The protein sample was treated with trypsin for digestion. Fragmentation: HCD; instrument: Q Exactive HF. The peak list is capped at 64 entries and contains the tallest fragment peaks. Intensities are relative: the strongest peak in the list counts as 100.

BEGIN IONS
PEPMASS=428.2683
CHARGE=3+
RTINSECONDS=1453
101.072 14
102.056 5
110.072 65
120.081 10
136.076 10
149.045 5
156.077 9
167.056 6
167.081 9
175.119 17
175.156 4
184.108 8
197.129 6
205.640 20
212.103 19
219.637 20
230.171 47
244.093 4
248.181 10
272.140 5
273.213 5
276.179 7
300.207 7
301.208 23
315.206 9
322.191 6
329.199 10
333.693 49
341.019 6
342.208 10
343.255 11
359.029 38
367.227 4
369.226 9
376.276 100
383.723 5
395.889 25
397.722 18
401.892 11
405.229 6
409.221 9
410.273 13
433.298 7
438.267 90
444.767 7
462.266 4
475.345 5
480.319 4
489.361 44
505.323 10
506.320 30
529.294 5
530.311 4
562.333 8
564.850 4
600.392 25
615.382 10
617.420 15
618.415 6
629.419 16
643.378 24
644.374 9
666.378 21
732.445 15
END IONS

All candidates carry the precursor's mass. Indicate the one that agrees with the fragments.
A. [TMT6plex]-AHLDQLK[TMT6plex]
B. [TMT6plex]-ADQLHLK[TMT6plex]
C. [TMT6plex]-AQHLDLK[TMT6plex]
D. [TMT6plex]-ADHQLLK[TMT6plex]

A - [TMT6plex]-AHLDQLK[TMT6plex]. The b and y ions that match come to 11 for A, 4 for B, 4 for C and 4 for D.

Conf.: very high
Peak assignments: 101.07 -> immonium Q; 110.07 -> immonium H; 219.64 -> b2(2+); 230.17 -> intact tag; 244.09 -> internal DQ; 273.21 -> a1; 276.18 -> b3(2+); 301.21 -> b1; 333.69 -> b4(2+); 376.28 -> y1; 397.72 -> b5(2+); 410.27 -> a2; 438.27 -> b2; 489.36 -> y2; 600.39 -> y3-NH3; 617.42 -> y3; 666.38 -> b4; 732.45 -> y4